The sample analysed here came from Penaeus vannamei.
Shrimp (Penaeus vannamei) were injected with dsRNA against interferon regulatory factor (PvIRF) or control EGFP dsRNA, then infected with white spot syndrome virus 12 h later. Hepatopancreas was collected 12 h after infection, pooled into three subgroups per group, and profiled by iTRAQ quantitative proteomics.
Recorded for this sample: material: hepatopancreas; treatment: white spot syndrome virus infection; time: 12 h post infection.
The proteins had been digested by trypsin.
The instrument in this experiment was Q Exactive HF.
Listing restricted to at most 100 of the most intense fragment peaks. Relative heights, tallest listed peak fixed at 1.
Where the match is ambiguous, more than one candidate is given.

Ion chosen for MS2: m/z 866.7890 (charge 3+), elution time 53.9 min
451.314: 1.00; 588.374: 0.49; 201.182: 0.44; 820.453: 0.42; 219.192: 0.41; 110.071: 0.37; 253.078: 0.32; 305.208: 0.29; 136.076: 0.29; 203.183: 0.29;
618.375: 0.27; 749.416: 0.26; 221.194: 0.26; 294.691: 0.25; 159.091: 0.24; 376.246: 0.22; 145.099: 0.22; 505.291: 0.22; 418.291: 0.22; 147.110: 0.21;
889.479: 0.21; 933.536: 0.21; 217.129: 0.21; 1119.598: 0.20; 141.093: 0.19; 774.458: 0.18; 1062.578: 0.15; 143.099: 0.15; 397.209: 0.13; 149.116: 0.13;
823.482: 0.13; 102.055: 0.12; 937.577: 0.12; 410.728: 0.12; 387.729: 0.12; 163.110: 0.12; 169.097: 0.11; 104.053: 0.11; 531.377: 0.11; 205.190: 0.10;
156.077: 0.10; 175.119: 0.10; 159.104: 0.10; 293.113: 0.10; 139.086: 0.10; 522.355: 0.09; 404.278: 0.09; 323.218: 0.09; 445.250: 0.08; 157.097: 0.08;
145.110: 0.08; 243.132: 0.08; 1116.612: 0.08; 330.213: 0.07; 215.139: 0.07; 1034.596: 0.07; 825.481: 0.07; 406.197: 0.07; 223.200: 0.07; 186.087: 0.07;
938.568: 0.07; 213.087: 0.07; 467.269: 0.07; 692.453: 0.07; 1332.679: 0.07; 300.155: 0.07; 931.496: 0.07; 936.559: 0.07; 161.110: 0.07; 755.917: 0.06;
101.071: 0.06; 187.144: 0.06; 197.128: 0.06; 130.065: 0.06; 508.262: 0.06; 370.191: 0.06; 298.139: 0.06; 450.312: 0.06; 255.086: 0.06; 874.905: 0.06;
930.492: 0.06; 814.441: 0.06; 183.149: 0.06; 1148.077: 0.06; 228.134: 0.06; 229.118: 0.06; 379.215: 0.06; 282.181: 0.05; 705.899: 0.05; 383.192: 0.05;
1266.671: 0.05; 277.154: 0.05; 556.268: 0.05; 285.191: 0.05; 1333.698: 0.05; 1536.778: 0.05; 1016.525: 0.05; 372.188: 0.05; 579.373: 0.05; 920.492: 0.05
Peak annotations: imm. E at 102.06, imm. M at 104.05, imm. H at 110.07, imm. W at 159.09, y2^2+ at 294.69, int(LEG) at 300.16, b1 at 376.25, y3-NH3^2+ at 379.22, y3^2+ at 387.73, y4^2+ at 445.25, y1 at 451.31, b2 at 505.29, y2 at 588.37, b3 at 618.38, b4 at 749.42, y3 at 774.46, b5 at 820.45, y4 at 889.48, b6 at 933.54, b7 at 1062.58, y6 at 1116.61, b8 at 1119.60, b9 at 1266.67, y8 at 1332.68, y10 at 1536.78
Putative peptide: [iTRAQ8plex]-AELMALEGFSENIDWHK[iTRAQ8plex]
Confidence: confident, 99%
Mods: an iTRAQ 8-plex tag on the N-terminus and an iTRAQ 8-plex tag on K17; Calculated monoisotopic mass: 2597.3409 Da; Mass error: +1.6 ppm; Intensity explained: 40%; Precursor neutral mass: 2597.345 Da; Specificity: one end was not made by the enzyme; Order not shown by the fragments: S10-E11, N12-I13